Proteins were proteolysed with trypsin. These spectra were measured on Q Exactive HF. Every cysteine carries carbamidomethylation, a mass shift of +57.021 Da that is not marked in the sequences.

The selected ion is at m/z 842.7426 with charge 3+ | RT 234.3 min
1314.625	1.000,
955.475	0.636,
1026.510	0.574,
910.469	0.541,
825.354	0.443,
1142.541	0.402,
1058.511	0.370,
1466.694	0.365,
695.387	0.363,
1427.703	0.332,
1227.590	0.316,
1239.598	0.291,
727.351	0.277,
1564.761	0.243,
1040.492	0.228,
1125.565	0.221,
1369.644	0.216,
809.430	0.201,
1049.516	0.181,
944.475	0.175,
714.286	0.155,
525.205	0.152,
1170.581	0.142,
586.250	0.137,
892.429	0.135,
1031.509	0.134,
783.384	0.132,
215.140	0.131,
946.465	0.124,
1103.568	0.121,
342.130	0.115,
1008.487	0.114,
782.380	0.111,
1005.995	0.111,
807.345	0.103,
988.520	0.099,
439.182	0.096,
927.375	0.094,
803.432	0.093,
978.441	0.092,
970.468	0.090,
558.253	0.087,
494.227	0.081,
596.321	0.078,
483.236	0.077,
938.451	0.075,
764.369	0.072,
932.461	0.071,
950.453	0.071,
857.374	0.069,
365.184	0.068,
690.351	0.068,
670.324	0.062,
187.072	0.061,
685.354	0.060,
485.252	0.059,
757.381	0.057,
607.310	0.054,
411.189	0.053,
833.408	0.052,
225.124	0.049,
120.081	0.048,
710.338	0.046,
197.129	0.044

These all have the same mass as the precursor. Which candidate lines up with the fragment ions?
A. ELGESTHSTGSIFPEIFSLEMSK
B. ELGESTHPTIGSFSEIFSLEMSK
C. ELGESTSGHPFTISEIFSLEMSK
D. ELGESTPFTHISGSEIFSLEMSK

Candidate D: ELGESTPFTHISGSEIFSLEMSK. Match counts for b and y ions: 7 for A, 8 for B, 8 for C and 13 for D.

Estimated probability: 99%
Fragment annotation:
120.081 → imm(F)
215.140 → a2
225.124 → b2-18
365.184 → y3
411.189 → b4-18
483.236 → internal-PFTH
494.227 → y4
596.321 → internal-PFTHI
607.310 → y5
833.408 → y15^2
946.465 → y17-18^2
955.475 → y17^2
1005.995 → y18^2
1040.492 → y19-18^2
1049.516 → y19^2
1142.541 → y21^2
1170.581 → y10
1227.590 → y11
1314.625 → y12
1427.703 → y13
1564.761 → y14
Likely also present: QPVFPPDEFPEDVDTNPIYFR (3+), giving y3 485.252, y5 695.387, y6 809.430, y10 1239.598